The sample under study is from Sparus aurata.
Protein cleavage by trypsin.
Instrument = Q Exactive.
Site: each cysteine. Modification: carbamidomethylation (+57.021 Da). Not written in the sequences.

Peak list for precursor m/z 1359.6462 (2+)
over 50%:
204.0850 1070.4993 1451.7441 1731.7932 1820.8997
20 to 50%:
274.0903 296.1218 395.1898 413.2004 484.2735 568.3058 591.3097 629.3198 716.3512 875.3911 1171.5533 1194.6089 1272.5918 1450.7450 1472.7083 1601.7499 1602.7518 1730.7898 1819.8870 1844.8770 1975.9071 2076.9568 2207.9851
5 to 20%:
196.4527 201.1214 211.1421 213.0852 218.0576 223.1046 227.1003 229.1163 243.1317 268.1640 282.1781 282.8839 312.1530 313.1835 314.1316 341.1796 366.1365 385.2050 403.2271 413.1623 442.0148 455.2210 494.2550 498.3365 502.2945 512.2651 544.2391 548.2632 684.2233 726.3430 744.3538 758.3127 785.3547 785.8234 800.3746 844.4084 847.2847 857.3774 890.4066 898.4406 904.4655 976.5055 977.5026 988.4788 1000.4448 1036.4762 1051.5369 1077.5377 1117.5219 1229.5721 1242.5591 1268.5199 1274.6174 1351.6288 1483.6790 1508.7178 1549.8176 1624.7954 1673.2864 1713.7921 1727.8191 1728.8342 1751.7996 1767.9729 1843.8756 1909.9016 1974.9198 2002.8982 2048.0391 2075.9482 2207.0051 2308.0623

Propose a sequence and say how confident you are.
- VPDTVMTMIEELSTTPEQSPEVER (confidence 99%)

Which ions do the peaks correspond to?
1070.50 y9, 1731.79 y15 isotope, 1472.71 y13, 1730.79 y15, 1844.88 y16 isotope, 1272.59 y11, 629.32 y5, 1171.55 y10, 1602.75 y14 isotope, 1975.91 y17 isotope, 1601.75 y14, 413.20 b4, 395.19 b4-H2O, 716.35 y6, 875.39 b8, 296.12 int PDT-H2O, 484.27 a5, 1843.88 y16, 314.13 int PDT, 1728.83 b16-H2O isotope, 1974.92 y17, 544.24 int PDTVM, 857.38 b8-H2O, 512.27 b5, 1727.82 b16-H2O, 726.34 b7-H2O, 312.15 b3, 988.48 b9, 385.21 a4, 2002.90 b18, 2207.01 y19, 744.35 b7, 494.26 b5-H2O, 844.41 y7, 2075.95 y18, 1117.52 b10, 403.23 y3
Probable second peptide in the scan: GCIPGSVNIPVDSVEAAFALEPEAFK, 2+, precursor 1359.18. Ions: 218.06 b2, 591.31 y5, 785.35 b8, 898.44 b9, 904.47 y8, 1051.54 y9, 1819.89 y17